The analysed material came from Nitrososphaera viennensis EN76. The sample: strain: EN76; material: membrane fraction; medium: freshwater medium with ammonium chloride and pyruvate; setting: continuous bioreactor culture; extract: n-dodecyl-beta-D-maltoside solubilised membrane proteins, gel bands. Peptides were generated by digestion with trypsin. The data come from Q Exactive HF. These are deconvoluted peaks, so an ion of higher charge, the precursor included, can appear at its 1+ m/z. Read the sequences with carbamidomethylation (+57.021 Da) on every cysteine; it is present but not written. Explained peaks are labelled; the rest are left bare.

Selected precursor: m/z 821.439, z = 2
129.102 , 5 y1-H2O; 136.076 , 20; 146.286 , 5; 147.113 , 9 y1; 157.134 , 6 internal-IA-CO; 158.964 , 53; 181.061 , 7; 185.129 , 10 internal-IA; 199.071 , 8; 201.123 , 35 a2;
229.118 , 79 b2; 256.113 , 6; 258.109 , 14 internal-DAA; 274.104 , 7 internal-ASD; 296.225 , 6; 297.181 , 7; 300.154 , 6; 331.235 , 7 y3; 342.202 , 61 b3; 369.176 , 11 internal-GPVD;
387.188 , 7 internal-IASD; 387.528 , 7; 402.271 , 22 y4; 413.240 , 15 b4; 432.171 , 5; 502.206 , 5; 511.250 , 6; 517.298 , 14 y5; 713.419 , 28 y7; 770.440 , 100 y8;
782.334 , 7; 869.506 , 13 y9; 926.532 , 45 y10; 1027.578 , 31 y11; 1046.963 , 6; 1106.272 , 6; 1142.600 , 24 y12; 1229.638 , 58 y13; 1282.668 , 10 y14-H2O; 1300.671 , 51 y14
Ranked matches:
- DLIASDTGVGPVDAALK | 99%
Mods: none | Intensity explained: 81% | Bond coverage: 13 of 16 | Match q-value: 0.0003 | From protein: 2-isopropylmalate synthase (leuA, A0A060HHN8) | Protein positions: 408-424 | Taxon: Nitrososphaera viennensis | Precursor neutral mass: 1640.863 Da | Order taken from the database: D1-L2, P11-V12, A15-L16